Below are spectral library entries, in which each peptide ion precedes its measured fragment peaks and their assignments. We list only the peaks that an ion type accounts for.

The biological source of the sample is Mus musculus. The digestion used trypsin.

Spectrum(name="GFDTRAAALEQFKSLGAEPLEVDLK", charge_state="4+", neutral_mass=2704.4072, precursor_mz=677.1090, peaks=[(813.4713, 999, "y7"), (120.0809, 795, "imm. F"), (260.1966, 692, "y2"), (129.1023, 633, "y1-H2O"), (183.1492, 629, "int(PL-CO)"), (407.2390, 584, "y7 2+"), (102.0554, 483, "imm. E"), (603.3350, 440, "y5"), (554.2811, 430, "int(PLEVD)"), (790.3865, 423, "b8"), (147.1127, 397, "y1"), (211.1442, 333, "int(PL)"), (716.4193, 320, "y6"), (903.4703, 274, "b9"), (1032.5142, 269, "b10"), (177.1024, 241, "a2"), (1160.5693, 229, "b11"), (340.1865, 214, "int(EPL)"), (474.2927, 196, "y4"), (719.3454, 189, "b7"), (157.1337, 177, "int(AL-CO)"), (201.1233, 163, "int(SL)"), (762.3842, 160, "a8"), (375.2257, 159, "y3"), (101.0712, 151, "imm. Q"), (243.1338, 148, "int(LE)"), (130.0864, 133, "y1-NH3"), (185.1275, 115, "int(AL)"), (143.1176, 103, "int(LG-CO)"), (171.1124, 91, "int(LG)"), (229.1169, 90, "int(EV)"), (258.1445, 89, "int(SLG)"), (439.2566, 87, "int(PLEV)")])
How sure: confident, 99%

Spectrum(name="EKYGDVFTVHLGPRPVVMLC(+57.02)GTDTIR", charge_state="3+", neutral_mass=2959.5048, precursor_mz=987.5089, peaks=[(1352.1866, 999, "y24 2+"), (1135.1066, 816, "y20 2+"), (1270.6564, 803, "y23 2+"), (981.5035, 749, "prec-H2O 3+"), (240.1341, 672, "b2-H2O"), (961.5095, 548, "y17 2+"), (1184.6371, 546, "y21 2+"), (1061.5667, 450, "y19 2+"), (836.4358, 352, "y15 2+"), (421.2066, 287, "b3"), (175.1188, 256, "y1"), (1242.1554, 241, "y22 2+"), (1011.0431, 236, "y18 2+"), (389.2481, 215, "y3"), (944.5005, 191, "y25 3+"), (901.8016, 168, "y24 3+"), (892.9764, 153, "y16 2+"), (136.0755, 132, "imm. Y"), (258.1447, 132, "b2"), (403.1972, 109, "b3-H2O"), (593.2542, 98, "b5"), (1361.6930, 96, "y12"), (575.2462, 92, "b5-H2O"), (807.9254, 88, "y14 2+"), (336.1187, 87, "int(YGD)"), (674.3148, 80, "b6-H2O"), (1343.6812, 80, "y12-H2O"), (120.0809, 69, "imm. F"), (692.3274, 68, "b6"), (478.2266, 60, "b4"), (1039.5193, 60, "b9"), (110.0715, 48, "imm. H"), (822.3789, 46, "y7"), (1066.5092, 46, "y9"), (935.4617, 46, "y8")])
How sure: confident, 99%

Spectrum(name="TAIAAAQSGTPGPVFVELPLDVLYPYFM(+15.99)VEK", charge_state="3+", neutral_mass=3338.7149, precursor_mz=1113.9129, peaks=[(929.4423, 999, "y7"), (326.1707, 792, "int(PLD)"), (1092.5060, 680, "y8"), (865.4435, 493, "y7-CH4SO"), (872.4463, 395, "b10"), (425.2388, 354, "int(PLDV)"), (1629.8236, 352, "y13"), (1028.5090, 332, "y8-CH4SO"), (120.0809, 275, "imm. F"), (1205.5947, 266, "y9"), (499.2866, 231, "b6"), (351.2023, 219, "int(PGPV)"), (538.3234, 215, "int(PLDVL)"), (597.3393, 210, "int(PGPVFV)"), (854.4381, 189, "b10-H2O"), (1565.8241, 185, "y13-CH4SO"), (627.3450, 181, "b7"), (428.2495, 176, "b5"), (498.2719, 159, "int(PGPVF)"), (714.3785, 153, "b8"), (286.1758, 150, "b3"), (183.1491, 149, "int(LP-CO)"), (1222.6425, 139, "b14"), (669.3274, 133, "y5"), (357.2133, 131, "b4"), (229.1181, 123, "int(VE)"), (481.2761, 120, "b6-H2O"), (211.1439, 119, "int(LP)"), (701.3884, 111, "int(PLDVLY)"), (555.2236, 110, "int(PYFM(+15.99))"), (654.2926, 110, "int(PYFM(+15.99)V)"), (376.1866, 110, "int(FVE)"), (247.1436, 109, "int(VF)"), (1141.5901, 109, "y9-CH4SO"), (1304.6610, 108, "y10"), (439.2547, 104, "int(VELP)"), (522.2577, 102, "y4"), (173.0921, 101, "b2"), (1419.6857, 101, "y11"), (219.1492, 95, "int(VF-CO)"), (410.2400, 91, "b5-H2O"), (1026.5151, 75, "b12"), (1369.7075, 70, "b15"), (136.0756, 68, "imm. Y"), (572.3112, 67, "int(PVFVE)"), (605.3308, 64, "y5-CH4SO")])
How sure: confident, 99%

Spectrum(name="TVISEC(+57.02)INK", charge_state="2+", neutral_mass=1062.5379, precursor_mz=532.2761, peaks=[(173.1285, 999, "a2"), (201.1231, 381, "b2"), (863.4271, 317, "y7"), (129.1023, 240, "y1-H2O"), (750.3463, 225, "y6"), (261.1552, 82, "y2"), (246.1267, 75, "int(C(+57.02)I-CO)"), (534.2740, 58, "y4"), (147.1124, 52, "y1"), (663.3112, 49, "y5"), (377.1107, 48, "int(SEC(+57.02))"), (102.0553, 47, "imm. E"), (374.2406, 40, "y3"), (130.0860, 36, "y1-NH3"), (274.1229, 28, "int(C(+57.02)I)")])
How sure: confident, 99%